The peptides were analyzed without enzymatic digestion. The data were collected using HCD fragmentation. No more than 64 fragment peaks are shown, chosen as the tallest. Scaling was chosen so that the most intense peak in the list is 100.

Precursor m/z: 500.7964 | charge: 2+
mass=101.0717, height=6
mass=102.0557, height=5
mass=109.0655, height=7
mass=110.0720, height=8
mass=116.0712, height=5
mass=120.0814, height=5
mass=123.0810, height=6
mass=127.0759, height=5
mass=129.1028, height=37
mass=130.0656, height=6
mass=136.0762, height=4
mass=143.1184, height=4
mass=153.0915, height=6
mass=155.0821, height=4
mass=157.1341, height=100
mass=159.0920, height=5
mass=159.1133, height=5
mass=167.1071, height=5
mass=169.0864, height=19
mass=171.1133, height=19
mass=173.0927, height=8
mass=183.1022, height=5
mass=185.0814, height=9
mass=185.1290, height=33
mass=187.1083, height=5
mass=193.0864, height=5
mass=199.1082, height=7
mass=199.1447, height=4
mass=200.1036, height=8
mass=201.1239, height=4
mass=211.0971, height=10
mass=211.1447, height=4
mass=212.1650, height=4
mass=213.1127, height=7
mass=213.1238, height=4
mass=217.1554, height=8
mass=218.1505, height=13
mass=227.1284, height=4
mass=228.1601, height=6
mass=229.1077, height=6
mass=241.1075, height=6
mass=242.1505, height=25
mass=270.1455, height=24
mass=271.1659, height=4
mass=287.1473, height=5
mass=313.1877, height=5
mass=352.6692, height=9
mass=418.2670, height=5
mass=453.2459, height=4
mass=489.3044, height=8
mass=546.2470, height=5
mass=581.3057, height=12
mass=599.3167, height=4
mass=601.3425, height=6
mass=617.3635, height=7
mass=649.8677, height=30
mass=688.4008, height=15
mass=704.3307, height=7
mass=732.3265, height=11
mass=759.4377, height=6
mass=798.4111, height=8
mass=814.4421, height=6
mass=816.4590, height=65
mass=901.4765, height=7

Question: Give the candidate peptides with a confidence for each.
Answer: ALGAAQATVKA
Assignment confidence: secure

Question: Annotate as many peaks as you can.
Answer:
218.1505: y2
418.2670: y4
489.3044: y5
617.3635: y6
688.4008: y7
759.4377: y8
816.4590: y9
185.1290: b2
242.1505: b3
313.1877: b4
201.1239: y2-NH3
157.1341: a2
143.1184: int. LG-CO
155.0821: int. AT-H2O
171.1133: int. LG
173.0927: int. AT
200.1036: int. AQ
101.0717: imm Q

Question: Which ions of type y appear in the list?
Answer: y2, y4, y5, y6, y7, y8 and y9.